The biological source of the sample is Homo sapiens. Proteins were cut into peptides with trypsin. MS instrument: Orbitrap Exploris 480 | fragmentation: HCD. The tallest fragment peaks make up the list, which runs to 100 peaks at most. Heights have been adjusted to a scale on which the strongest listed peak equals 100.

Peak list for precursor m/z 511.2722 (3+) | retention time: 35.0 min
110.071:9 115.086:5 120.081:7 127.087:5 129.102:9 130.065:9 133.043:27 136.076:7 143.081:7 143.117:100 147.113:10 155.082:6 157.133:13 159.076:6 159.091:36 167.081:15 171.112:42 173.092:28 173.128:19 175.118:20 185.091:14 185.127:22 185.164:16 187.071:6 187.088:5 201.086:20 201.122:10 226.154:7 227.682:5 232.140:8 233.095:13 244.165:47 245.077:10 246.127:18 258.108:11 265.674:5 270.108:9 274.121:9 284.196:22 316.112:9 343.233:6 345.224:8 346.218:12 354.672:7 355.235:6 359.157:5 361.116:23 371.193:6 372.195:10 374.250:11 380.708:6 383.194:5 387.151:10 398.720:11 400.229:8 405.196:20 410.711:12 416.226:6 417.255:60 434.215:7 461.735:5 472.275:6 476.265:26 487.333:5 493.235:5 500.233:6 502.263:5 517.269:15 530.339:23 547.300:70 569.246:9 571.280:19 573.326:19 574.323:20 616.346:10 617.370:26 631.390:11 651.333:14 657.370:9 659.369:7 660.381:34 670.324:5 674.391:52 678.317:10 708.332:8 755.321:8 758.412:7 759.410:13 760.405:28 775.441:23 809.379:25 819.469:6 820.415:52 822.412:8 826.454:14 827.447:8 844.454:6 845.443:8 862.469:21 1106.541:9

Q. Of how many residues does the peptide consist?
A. 15 residues.

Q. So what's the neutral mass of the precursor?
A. It comes to 1530.795 Da, via (m/z − 1.00728) × 3.

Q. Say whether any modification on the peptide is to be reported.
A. Reportable modification: yes; carbamylation on K14.

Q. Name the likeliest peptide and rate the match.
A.
- GILAADESTGSIAK[+43.0058]R [probable]

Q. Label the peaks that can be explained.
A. a2 at 143.117, b2 at 171.112, y1 at 175.118, int AAD at 258.108, y4++ at 265.674, b3 at 284.196, int ADE at 316.112, y2 at 346.218, b4 at 355.235, int LAAD at 371.193, int AADE at 387.151, y3-NH3 at 400.229, y3 at 417.255, y4 at 530.339, y5 at 617.370, y6-NH3 at 657.370, y6 at 674.391, y7-NH3 at 758.412, y7 at 775.441, y8-H2O at 844.454, y8-NH3 at 845.443, y8 at 862.469, y10 at 1106.541

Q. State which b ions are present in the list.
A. b2, b3 and b4.